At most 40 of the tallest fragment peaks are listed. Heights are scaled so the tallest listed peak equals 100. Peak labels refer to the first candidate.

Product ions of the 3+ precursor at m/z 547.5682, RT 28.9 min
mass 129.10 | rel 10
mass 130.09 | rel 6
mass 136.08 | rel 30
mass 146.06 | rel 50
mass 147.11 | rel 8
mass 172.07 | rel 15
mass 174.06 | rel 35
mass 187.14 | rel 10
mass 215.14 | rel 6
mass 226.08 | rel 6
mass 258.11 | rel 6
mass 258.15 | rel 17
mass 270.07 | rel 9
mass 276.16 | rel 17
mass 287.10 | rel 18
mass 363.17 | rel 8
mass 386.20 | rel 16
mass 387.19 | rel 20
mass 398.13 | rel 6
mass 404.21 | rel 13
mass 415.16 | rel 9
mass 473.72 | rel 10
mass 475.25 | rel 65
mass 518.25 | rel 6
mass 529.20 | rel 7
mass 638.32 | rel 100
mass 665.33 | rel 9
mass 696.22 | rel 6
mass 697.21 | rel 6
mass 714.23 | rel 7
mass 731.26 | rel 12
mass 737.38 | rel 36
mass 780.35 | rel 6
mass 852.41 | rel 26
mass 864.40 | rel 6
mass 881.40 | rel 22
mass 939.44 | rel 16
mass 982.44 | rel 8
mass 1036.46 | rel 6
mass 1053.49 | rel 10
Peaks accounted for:
147.11  y1 +K
276.16  y2 +E
404.21  y3 +Q
475.25  y4 +A
638.32  y5 +Y
737.38  y6 +V
852.41  y7 +D
939.44  y8 +S
1053.49  y9 +N
174.06  b1 +[Acetyl]-M
129.10  y1-H2O
130.09  y1-NH3
258.15  y2-H2O
386.20  y3-H2O
387.19  y3-NH3
1036.46  y9-NH3
146.06  a1
172.07  int. NG
258.11  int. QE
287.10  int. NGD
363.17  int. YAQ
415.16  int. NGDQ
136.08  imm. Y
Candidate peptides: {"[Acetyl]-MNGDQNSDVYAQEK": "almost certain"}
Matched intensity: 79%; Cleavages seen: 10 of 13; Protein match: Farnesyl pyrophosphate synthase (FDPS, P14324); Measured neutral mass: 1639.683 Da

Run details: Taxon: Homo sapiens. The digesting enzyme was trypsin. Peptide fragmentation: HCD.